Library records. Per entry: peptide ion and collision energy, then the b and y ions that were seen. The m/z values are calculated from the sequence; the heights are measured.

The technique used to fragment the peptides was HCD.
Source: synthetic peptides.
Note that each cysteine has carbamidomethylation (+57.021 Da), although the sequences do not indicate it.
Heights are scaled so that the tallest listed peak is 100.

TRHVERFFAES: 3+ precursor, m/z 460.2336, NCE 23
106.050=28 y1;235.092=2 y2;390.217=1 b6++;395.215=2 b3;537.286=9 b8++;572.804=47 b9++;623.326=7 b5;637.325=100 b10++

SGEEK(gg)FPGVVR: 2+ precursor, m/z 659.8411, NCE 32
145.061=5 b2;175.119=10 y1;274.103=9 b3;274.187=7 y2;403.146=6 b4;430.277=8 y4;458.772=3 y7++;523.293=2 y8++;
527.330=100 y5;587.814=1 y9++;645.284=9 b5;674.398=68 y6;792.352=6 b6;916.536=24 y7;1045.579=11 y8;1144.563=1 b10;
1174.621=1 y9

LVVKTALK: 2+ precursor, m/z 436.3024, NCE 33
147.113=37 y1;213.160=37 b2;260.197=16 y2;280.692=2 y5++;312.228=2 b3;330.226=9 y6++;331.234=12 y3;379.760=15 y7++;
432.282=36 y4;440.323=2 b4;541.371=2 b5;560.377=40 y5;612.408=10 b6;659.445=100 y6;725.492=2 b7;758.513=23 y7

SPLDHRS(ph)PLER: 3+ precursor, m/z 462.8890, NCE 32
175.119=62 y1;185.092=38 b2;257.653=11 y4++;298.176=18 b3;304.162=12 y2;413.203=13 b4;417.246=5 y3;437.184=5 b7++;
487.732=71 y7++;514.298=100 y4;545.245=31 y8++;601.788=42 y9++

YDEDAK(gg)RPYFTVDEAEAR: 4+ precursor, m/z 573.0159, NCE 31
175.119=15 y1;223.622=3 y4++;246.156=39 y2;279.098=22 b2;345.656=4 y6++;375.199=42 y3;408.140=6 b3;446.236=67 y4;
496.725=3 b7++;500.897=2 b11+++;523.167=6 b4;575.278=41 y5;594.204=2 b5;626.783=7 b9++;690.305=100 y6;700.318=12 b10++;
709.331=2 y17+++;750.841=29 b11++;789.374=11 y7;800.376=5 b12++;836.342=4 b6;857.889=10 b13++;890.421=3 y8;992.443=7 b7

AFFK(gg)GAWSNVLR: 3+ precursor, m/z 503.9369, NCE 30
175.119=16 y1;219.113=30 b2;251.161=2 y4++;288.203=22 y2;294.677=4 y5++;366.181=2 b3;387.271=21 y3;387.716=6 y6++;
501.314=42 y4;572.815=27 y9++;588.346=100 y5;608.319=5 b4;646.349=44 y10++;665.341=7 b5;719.883=3 y11++;736.378=10 b6;
774.426=40 y6;845.463=11 y7;902.484=81 y8;922.457=3 b7;1144.622=2 y9

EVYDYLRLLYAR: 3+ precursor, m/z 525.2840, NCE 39
175.119=26 y1;246.156=6 y2;396.248=10 y6++;409.219=16 y3;452.790=17 y7++;522.303=12 y4;534.322=100 y8++;583.316=6 b9++;
591.835=74 y9++;635.388=18 y5;664.848=5 b10++;673.367=79 y10++;722.901=5 y11++;1165.625=4 b9

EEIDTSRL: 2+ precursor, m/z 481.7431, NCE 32
132.102=2 y1;259.092=16 b2;375.235=14 y3;476.283=56 y4;591.310=100 y5;704.394=44 y6;833.436=4 y7